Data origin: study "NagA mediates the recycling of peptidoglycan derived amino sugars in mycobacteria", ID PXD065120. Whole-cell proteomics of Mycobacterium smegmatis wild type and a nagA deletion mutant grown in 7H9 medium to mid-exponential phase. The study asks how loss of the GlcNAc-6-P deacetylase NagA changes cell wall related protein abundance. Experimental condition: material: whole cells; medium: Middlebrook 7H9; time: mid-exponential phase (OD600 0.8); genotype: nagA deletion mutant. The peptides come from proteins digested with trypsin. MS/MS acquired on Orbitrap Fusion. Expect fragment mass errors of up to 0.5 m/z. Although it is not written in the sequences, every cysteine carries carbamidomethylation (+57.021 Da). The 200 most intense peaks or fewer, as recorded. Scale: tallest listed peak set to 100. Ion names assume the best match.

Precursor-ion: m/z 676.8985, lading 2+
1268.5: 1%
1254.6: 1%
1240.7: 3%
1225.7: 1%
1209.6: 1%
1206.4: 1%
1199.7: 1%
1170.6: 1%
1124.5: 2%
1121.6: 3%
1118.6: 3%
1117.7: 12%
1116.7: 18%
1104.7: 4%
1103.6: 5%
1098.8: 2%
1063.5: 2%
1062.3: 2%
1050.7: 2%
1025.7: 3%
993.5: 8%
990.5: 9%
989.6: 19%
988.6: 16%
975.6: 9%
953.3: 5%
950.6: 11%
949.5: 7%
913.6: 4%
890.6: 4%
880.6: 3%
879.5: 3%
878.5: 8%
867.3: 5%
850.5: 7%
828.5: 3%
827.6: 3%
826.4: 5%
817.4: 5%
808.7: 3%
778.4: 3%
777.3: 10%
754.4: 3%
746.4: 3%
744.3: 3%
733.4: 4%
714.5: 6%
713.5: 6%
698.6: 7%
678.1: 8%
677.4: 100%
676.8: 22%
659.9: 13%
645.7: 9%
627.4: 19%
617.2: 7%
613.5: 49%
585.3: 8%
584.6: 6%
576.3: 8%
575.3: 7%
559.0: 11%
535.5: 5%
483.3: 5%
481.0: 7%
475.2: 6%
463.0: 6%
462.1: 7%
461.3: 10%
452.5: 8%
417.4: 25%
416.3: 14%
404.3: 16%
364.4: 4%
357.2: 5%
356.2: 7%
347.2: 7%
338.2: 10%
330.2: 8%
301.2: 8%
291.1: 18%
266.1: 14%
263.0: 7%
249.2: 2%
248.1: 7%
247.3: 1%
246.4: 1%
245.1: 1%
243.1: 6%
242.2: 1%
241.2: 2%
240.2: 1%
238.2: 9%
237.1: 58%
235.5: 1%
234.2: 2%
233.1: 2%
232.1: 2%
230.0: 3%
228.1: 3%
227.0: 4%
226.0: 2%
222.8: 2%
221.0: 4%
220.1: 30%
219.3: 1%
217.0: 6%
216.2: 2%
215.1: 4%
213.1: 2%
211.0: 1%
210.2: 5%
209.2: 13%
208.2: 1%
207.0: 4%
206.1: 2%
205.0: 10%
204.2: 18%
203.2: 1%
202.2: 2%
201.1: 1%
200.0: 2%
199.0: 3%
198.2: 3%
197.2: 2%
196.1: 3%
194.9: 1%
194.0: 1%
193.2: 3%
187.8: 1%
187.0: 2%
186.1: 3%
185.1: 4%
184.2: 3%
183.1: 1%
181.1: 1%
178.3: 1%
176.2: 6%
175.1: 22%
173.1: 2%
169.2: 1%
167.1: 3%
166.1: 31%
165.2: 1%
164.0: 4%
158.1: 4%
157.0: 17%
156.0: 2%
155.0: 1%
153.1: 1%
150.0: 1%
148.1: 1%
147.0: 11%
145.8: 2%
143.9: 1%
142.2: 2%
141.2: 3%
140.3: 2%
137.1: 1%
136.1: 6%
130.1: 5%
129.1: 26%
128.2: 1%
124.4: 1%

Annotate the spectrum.
147.0,y1 +K
204.2,y2 +G
291.1,y3 +S
988.6,y10
1116.7,y11 +K
559.0,y11^2
627.4,y12^2 +H
237.1,b2 +VH
850.5,b8
949.5,b9 +V
129.1,y1-H2O
913.6,y9-H2O
347.2,b3-H2O
209.2,a2
404.3,y4 or b4-H2O
1117.7,y11 M+1

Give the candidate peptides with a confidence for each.
1. VHKGDTVLVISGK 99%

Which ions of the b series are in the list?
b2, b8 and b9.

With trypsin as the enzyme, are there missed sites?
Missed after K3; count 1.